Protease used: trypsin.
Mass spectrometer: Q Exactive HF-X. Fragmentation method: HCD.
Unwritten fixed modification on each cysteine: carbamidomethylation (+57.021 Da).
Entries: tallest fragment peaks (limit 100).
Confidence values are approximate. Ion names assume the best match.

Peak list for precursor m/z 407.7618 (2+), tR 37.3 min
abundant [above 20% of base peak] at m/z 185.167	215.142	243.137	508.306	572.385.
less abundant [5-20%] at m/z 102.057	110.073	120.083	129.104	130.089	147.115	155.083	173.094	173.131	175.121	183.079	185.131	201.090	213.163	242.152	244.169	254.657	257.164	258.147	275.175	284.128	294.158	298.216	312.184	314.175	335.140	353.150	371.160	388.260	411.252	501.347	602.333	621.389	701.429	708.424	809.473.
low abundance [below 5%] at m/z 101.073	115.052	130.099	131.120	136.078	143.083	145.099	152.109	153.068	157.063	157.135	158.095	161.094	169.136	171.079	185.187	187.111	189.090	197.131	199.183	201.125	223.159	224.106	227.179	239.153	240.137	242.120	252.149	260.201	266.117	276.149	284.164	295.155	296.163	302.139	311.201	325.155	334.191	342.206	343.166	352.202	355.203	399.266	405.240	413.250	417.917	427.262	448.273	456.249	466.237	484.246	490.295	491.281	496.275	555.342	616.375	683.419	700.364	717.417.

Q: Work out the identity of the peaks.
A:
147.115 → y1 +K
275.175 → y2 +Q
388.260 → y3 +I
501.347 → y4 +L
572.385 → y5 +A
701.429 → y6 +E
243.137 → b2 +LE
314.175 → b3 +A
427.262 → b4 +L
129.104 → y1-H2O
130.089 → y1-NH3
257.164 → y2-H2O
258.147 → y2-NH3
683.419 → y6-H2O
296.163 → b3-H2O
215.142 → a2
399.266 → a4
298.216 → int ALI
101.073 → immonium Q
102.057 → immonium E

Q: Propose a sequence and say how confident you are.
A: {"LEALIQK": "very strong, 98%"}

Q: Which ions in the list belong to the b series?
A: b2, b3 and b4.

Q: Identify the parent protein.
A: ABC transporter ATP-binding protein/permease (MX635_04780, A0AAW8R7M5, Carnobacterium divergens), residues 522 to 528; number of other genes with the same peptide: 5.